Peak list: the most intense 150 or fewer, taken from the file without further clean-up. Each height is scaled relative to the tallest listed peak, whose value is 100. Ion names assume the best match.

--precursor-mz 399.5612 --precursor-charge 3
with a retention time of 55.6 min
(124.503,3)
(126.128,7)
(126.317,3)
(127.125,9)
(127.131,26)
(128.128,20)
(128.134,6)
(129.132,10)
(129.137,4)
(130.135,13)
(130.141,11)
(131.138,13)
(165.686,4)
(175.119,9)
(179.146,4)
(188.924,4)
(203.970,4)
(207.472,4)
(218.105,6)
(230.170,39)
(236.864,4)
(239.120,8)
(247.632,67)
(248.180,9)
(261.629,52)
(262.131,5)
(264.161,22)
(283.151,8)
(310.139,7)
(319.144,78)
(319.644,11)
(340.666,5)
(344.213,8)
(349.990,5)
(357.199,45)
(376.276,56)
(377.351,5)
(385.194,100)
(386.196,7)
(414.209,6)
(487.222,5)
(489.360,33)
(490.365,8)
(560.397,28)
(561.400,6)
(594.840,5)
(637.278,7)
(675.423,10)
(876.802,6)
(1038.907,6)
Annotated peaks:
126.128 reporter
127.125 reporter
127.131 reporter
128.128 reporter
128.134 reporter
129.132 reporter
129.137 reporter
130.135 reporter
130.141 reporter
131.138 reporter
230.170 whole tag
261.629 b6^2+
262.131 b6^2+ M+1
310.139 b7-H2O^2+
319.144 b7^2+
319.644 b7^2+ M+1
357.199 a5
376.276 y1
385.194 b5
386.196 b5 M+1
489.360 y2
490.365 y2 M+1
560.397 y3
561.400 y3 M+1
637.278 b7
675.423 y4
Candidate sequences:
  RGGGGHDALK(tmt): confident, 99%
Modifications: a TMT 6/10/11-plex tag on K10 | Formula: C47[13C]4H86N17[15N]O15 | Calculated monoisotopic mass: 1195.6625 Da | Precursor mass error: -0.6 ppm | Backbone bonds with an ion: 5 of 9 | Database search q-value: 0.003 | Precursor neutral mass: 1195.662 Da

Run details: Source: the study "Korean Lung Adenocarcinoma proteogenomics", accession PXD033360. Organism(s): Homo sapiens. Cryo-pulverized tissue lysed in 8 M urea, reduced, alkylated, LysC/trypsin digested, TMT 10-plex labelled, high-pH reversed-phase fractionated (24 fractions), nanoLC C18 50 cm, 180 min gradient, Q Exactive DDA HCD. Recorded for this sample: material: lung tissue; clinical group: never-smoker lung adenocarcinoma without EGFR or ALK alteration; extract: tryptic peptides, high-pH reversed-phase fraction, global proteome; fraction: 18. Digestion: trypsin. The spectra come from Q Exactive, and fragmentation was by HCD.